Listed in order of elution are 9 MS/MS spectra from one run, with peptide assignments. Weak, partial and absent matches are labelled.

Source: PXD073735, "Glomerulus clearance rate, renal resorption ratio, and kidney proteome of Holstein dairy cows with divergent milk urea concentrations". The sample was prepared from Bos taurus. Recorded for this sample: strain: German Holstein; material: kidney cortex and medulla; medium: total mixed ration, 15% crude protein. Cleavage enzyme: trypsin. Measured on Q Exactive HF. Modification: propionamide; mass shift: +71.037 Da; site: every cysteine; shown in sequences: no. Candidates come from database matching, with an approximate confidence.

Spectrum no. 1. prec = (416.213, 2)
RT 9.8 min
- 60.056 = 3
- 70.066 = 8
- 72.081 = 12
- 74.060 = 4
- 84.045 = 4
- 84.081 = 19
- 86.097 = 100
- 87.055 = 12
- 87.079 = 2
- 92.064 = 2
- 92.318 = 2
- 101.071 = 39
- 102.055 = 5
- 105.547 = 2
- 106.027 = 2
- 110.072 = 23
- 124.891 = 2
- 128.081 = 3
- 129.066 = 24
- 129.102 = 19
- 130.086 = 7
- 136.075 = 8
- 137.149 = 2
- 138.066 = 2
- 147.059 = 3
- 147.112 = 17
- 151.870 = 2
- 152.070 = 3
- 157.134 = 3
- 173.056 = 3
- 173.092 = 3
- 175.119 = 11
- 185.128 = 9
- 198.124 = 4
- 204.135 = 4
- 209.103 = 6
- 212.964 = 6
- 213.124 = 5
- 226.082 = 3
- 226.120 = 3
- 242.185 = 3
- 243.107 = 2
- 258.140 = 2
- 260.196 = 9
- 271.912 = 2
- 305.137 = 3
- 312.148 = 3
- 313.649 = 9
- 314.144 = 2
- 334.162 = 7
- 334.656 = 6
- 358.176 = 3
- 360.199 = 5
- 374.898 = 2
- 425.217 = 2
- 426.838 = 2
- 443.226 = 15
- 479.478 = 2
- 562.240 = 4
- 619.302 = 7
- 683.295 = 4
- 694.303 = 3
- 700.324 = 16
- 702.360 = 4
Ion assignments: nothing assigned
Shortlist: unidentified

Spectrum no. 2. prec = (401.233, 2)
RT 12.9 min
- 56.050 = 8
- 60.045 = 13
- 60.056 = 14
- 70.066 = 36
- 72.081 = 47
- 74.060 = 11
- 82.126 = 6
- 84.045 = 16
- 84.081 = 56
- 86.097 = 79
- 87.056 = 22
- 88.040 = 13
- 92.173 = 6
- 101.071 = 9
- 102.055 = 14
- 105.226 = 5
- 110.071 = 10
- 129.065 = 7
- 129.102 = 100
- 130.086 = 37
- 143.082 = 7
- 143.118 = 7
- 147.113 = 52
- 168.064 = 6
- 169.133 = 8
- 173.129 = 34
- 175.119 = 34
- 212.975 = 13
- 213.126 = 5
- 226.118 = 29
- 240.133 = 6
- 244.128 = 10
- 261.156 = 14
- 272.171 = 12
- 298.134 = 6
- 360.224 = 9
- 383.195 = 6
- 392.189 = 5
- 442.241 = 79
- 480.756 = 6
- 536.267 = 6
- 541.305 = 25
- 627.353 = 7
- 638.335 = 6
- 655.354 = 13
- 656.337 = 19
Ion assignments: nothing assigned
Shortlist: unidentified

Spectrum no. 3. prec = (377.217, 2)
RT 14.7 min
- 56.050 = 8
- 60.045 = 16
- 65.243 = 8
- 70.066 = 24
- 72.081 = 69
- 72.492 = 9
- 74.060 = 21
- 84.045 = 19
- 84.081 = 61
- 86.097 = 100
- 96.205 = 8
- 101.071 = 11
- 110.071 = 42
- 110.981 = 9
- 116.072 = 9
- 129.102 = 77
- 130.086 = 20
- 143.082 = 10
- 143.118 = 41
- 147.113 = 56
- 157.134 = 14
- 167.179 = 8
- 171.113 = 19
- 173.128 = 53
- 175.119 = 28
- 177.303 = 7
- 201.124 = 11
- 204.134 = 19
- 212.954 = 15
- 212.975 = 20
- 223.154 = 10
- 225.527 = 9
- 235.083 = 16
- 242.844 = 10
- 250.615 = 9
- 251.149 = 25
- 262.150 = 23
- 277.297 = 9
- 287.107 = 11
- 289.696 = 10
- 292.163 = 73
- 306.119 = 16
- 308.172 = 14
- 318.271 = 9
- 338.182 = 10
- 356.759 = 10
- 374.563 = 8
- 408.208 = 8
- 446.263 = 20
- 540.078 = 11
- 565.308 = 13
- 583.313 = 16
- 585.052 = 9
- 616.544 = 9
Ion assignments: nothing assigned
Shortlist: no peptide assigned

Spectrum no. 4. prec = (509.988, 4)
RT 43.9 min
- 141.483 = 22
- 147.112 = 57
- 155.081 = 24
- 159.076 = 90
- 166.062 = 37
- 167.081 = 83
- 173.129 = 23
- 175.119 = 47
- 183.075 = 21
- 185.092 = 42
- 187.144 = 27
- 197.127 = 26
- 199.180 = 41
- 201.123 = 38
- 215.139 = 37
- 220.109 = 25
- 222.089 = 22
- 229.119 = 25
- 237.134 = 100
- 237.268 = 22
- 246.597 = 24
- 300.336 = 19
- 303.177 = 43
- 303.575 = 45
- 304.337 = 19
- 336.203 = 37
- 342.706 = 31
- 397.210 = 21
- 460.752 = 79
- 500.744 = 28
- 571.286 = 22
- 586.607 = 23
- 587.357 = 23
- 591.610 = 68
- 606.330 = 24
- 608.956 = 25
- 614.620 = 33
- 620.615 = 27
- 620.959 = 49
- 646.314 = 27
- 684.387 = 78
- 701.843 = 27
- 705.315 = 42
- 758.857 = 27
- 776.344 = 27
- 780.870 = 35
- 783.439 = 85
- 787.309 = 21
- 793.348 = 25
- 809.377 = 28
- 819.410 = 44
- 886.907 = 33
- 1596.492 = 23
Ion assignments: nothing assigned
Shortlist: no confident match

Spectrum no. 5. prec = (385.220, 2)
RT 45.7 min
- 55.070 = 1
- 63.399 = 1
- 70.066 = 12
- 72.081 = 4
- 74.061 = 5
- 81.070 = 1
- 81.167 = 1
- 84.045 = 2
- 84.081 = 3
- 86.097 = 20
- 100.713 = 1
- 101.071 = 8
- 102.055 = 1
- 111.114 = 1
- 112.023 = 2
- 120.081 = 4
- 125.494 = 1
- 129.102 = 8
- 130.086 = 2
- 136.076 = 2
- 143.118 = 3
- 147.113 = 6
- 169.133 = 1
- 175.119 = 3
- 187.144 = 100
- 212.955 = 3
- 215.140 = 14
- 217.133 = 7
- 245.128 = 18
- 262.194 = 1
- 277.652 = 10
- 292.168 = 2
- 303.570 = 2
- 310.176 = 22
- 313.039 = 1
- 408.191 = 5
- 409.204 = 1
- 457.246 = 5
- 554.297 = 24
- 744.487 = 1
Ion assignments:
  554.297 y6
  70.066 imm(P)
  277.652 y6^2
  457.246 y5
  84.081 imm(K-NH3)
  175.119 y1
Shortlist: {"KSPPGAGR": 0.45}

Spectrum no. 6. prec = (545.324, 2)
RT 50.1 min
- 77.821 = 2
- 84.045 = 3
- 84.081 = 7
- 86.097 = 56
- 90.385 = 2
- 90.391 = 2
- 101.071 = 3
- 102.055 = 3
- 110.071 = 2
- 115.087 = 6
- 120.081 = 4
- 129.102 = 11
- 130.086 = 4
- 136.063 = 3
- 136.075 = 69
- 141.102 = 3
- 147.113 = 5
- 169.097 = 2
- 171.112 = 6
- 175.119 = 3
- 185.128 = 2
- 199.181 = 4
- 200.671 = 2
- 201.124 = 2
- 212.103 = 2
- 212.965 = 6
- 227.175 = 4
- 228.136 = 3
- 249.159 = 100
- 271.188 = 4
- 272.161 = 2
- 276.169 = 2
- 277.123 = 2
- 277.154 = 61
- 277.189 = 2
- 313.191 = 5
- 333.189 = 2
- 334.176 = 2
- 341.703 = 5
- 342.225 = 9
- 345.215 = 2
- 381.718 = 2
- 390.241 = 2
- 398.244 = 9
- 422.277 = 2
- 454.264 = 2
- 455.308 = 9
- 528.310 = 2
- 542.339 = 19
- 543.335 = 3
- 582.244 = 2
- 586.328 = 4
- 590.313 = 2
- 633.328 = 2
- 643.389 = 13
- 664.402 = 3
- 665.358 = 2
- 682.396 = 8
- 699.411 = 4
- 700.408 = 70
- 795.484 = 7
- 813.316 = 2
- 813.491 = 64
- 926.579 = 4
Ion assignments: nothing assigned
Shortlist: no reliable match

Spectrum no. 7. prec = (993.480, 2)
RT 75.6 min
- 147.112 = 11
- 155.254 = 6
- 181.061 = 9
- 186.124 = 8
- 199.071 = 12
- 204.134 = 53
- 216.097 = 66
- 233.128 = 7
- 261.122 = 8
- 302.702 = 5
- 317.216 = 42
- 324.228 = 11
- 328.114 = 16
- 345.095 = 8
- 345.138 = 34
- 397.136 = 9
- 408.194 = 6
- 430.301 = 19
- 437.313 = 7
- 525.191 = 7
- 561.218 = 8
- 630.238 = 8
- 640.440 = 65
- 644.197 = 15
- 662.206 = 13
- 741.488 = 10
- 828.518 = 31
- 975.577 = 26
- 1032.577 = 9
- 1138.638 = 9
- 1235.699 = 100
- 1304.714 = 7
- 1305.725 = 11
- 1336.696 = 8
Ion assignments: nothing assigned
Shortlist: no peptide assigned

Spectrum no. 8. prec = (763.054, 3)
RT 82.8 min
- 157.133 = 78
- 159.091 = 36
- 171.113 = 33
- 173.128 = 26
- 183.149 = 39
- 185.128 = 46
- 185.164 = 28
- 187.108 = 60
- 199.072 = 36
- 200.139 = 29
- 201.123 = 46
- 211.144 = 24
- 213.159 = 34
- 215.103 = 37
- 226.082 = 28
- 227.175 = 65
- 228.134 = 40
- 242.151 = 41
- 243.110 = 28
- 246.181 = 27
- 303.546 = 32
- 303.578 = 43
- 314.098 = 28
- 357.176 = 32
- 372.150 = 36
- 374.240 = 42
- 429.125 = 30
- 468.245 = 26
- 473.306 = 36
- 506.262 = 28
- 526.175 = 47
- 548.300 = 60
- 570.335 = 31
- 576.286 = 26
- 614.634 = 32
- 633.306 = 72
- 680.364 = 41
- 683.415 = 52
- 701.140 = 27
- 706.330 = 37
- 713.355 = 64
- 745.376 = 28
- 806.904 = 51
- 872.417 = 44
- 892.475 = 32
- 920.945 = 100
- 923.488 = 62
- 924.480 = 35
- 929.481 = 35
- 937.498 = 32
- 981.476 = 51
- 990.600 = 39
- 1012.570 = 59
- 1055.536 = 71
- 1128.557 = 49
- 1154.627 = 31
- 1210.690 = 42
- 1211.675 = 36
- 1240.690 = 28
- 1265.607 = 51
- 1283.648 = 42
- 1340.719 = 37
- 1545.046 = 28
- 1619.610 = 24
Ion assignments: nothing assigned
Shortlist: unassigned

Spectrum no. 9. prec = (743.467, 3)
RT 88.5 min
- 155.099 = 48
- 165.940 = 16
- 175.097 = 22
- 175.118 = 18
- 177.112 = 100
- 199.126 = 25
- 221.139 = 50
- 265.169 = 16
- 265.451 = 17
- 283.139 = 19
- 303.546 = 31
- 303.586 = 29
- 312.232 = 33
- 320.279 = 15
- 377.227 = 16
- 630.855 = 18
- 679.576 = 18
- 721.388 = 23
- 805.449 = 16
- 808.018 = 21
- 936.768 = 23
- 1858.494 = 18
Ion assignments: nothing assigned
Shortlist: no peptide assigned